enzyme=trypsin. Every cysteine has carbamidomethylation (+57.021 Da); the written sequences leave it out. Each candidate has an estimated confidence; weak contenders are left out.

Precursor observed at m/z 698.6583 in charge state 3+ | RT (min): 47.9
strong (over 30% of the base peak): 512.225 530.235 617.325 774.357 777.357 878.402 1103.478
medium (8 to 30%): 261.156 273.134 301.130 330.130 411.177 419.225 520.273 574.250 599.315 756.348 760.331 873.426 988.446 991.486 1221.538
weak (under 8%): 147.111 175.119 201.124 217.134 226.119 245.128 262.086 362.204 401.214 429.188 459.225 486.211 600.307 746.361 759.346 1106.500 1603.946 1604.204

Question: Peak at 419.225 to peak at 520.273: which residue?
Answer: Subtraction gives 101.048, which matches the residue mass of threonine (T) (101.048).

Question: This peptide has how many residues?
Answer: 18 residues in total.

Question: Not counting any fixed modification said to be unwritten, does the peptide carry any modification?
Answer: Nope.

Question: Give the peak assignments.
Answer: [(147.111, "y1"), (217.134, "internal-PF-CO"), (245.128, "internal-PF"), (261.156, "y2"), (262.086, "internal-TC"), (273.134, "a2"), (301.130, "b2"), (330.130, "internal-VDD"), (362.204, "y3"), (401.214, "y4-H2O"), (411.177, "b3-H2O"), (419.225, "y4"), (429.188, "b3"), (459.225, "internal-PFVD"), (486.211, "b8-NH3++"), (512.225, "b4-H2O"), (520.273, "y5"), (530.235, "b4"), (574.250, "internal-PFVDD"), (599.315, "y6-H2O"), (617.325, "y6"), (746.361, "a6"), (756.348, "b6-H2O"), (759.346, "y7-H2O"), (760.331, "y7-NH3"), (774.357, "b6"), (777.357, "y7"), (873.426, "b7"), (878.402, "y8"), (988.446, "b8"), (991.486, "y9"), (1103.478, "b9"), (1221.538, "y11")]

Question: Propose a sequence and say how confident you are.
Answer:
  HYQTPFVDDLTCPTGTNK (confident, 99%)

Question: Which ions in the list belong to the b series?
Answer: b2, b3, b4, b6, b7, b8 and b9.

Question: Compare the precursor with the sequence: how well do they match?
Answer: Calculated m/z: 698.6581; error: +0.3 ppm.

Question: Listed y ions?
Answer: y1, y2, y3, y4, y5, y6, y7, y8, y9 and y11.

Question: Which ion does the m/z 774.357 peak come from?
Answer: m/z 774.357 represents b6, namely the first 6 residues (HYQTPF), charge 1+.